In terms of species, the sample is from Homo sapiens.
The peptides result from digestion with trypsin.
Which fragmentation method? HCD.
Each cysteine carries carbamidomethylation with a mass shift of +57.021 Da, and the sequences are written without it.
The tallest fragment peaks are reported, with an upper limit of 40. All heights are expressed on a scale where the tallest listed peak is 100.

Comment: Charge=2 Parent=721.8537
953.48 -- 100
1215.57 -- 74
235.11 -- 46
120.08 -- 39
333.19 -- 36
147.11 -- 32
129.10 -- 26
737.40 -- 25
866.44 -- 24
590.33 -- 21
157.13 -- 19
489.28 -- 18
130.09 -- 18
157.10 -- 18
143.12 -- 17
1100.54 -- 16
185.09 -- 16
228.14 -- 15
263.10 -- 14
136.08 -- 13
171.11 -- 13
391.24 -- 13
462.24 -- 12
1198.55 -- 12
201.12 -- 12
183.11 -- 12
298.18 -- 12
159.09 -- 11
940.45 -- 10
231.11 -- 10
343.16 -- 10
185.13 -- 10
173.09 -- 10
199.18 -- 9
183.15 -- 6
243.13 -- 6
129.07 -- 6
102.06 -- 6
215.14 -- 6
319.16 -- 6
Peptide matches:
1) AGVN(deam)FSEFTGVWK (confident)
Mods: deamidation on N4
Monoisotopic mass: 1441.6878 Da
Protein: Programmed cell death protein 6 (PDCD6, O75340)
Location: 78-90
Annotated peaks: y1 147.11, y2 333.19, y4 489.28, y5 590.33, y6 737.40, y7 866.44, y8 953.48, y9 1100.54, y10 1215.57, b2 129.07, b3 228.14, b4 343.16, y1-H2O 129.10, y1-NH3 130.09, y10-NH3 1198.55, internal-GV 157.10, internal-FS 235.11, internal-N(deam)F 263.10, Imm-E 102.06, Imm-F 120.08, Imm-W 159.09